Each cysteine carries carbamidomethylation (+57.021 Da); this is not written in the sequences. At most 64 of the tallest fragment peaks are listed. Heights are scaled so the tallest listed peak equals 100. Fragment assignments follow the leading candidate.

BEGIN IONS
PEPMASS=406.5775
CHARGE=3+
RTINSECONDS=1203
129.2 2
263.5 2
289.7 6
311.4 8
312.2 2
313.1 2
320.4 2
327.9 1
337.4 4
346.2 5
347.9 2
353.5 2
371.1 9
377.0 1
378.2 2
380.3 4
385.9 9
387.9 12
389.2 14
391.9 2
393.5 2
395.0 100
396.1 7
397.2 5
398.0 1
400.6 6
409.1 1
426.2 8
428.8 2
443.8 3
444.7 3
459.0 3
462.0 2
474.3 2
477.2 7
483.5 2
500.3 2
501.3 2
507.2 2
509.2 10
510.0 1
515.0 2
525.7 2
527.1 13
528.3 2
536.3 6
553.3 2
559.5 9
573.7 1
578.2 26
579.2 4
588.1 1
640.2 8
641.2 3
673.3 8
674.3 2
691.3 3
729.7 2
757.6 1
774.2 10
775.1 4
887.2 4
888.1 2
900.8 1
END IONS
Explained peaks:
y5(2+): 289.7
y6(2+): 346.2
b7(2+): 371.1
b4: 426.2
y4: 477.2
b10-H2O(2+) or b5: 527.1
y5: 578.2
y5 13C: 579.2
b6: 640.2
b6 13C: 641.2
y6: 691.3
Possible sequences:
#1 KAIITLTENSK, confident, 99%
PTMs: none
Calculated mass: 1216.7027 Da
Mass error: +6.5 ppm
Matched intensity: 24%
Cleavages seen: 4 of 10
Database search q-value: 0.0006
Measured neutral mass: 1216.711 Da
Residues the ladder does not order: K1-I4, E8-K11

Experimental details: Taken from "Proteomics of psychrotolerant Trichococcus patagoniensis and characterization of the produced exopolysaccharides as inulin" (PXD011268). Sampled organism(s): Trichococcus patagoniensis. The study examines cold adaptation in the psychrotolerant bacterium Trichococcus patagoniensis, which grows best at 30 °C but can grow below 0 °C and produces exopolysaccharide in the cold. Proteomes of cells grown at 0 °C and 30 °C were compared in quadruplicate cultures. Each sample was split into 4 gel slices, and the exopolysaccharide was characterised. Sample conditions: strain: DSM 18806T; material: cells; treatment: growth at 0 °C; extract: French press lysate, in-gel tryptic digest; fraction: gel slice d. Proteolytic enzyme: trypsin. Instrument: LTQ Orbitrap (fragmentation by CID). Fragment tolerance: 0.5 m/z.